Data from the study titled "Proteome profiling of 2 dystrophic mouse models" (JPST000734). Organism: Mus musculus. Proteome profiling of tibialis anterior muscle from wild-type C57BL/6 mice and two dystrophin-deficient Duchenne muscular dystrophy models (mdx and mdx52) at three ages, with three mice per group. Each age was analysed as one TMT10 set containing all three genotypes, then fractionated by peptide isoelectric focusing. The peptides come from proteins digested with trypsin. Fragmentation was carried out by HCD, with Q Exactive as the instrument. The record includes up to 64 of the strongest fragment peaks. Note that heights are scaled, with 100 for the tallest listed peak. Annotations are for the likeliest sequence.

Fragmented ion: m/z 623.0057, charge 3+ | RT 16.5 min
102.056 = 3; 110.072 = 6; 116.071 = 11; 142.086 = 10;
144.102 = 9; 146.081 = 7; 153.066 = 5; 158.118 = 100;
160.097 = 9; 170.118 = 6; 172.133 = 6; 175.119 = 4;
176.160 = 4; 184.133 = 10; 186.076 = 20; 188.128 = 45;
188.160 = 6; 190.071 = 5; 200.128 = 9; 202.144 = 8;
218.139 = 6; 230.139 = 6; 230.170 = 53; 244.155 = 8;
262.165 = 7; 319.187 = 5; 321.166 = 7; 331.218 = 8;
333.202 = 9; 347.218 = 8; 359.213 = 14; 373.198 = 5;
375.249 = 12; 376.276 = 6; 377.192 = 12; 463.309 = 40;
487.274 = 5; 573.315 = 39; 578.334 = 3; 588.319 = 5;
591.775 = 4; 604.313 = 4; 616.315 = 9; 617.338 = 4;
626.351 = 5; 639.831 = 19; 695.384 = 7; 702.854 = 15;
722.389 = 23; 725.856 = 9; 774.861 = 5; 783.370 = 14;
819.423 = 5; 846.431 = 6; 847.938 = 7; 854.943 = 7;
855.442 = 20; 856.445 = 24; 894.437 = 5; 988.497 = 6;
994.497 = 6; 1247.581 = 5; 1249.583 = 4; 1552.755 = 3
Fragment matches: y1 376.276, y2 463.309, y3 578.334, y5 722.389, y7 894.437, y8^2 626.351, b1 359.213, b2 487.274, b3 616.315, b6^2 573.315, b9^2 702.854, a1 331.218, a3 588.319, imm. E 102.056, tag ion 230.170
Possible peptides: {"(tmt)-EQEK(tmt)GDGSDSK(tmt)": 0.99}
Chemical formula: C69[13C]12H134N17[15N]3O29
Mass error: +0.7 ppm
Explained intensity: 31%
Bond coverage: 8 of 10
Stretches of unproven order: G5-D6, G7-S8